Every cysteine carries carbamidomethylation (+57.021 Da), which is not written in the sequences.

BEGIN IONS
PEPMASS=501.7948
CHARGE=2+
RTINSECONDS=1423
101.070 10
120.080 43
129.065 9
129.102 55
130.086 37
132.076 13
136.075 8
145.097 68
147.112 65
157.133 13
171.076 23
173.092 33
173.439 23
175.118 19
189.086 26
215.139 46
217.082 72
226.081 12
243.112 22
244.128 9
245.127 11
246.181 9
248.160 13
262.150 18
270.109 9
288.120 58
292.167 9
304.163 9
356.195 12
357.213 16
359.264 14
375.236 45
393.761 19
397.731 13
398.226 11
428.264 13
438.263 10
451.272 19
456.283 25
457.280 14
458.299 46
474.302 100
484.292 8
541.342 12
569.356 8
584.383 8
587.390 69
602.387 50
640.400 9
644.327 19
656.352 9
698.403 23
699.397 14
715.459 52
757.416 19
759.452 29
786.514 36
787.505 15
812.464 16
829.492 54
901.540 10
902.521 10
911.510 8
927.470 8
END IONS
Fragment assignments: 147.112 [y1], 246.181 [y2], 359.264 [y3], 602.387 [y5], 715.459 [y6], 786.514 [y7], 393.761 [y7²⁺], 901.540 [y8], 451.272 [y8²⁺], 217.082 [b2], 288.120 [b3], 644.327 [b6], 757.416 [b7], 129.102 [y1-H2O], 130.086 [y1-NH3], 456.283 [y4-H2O], 584.383 [y5-H2O], 270.109 [b3-H2O], 189.086 [a2], 357.213 [int. IKD]
Peptide: TDAIKDLVK
Certainty: 99%
Close rivals: none found
Precursor mass error: -0.7 ppm
Explained intensity: 39%
Backbone bonds with an ion: 7 of 8
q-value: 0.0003
Protein's organism: Fusobacterium nucleatum
Residues whose order the peaks leave open: K5-D6

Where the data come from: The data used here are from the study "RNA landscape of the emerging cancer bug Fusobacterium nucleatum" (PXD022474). The sample derives from Fusobacterium nucleatum subsp. nucleatum ATCC 23726. Experimental condition: strain: ATCC 23726. Peptides were produced with trypsin as the protease. Data were collected with HCD fragmentation on Orbitrap Fusion.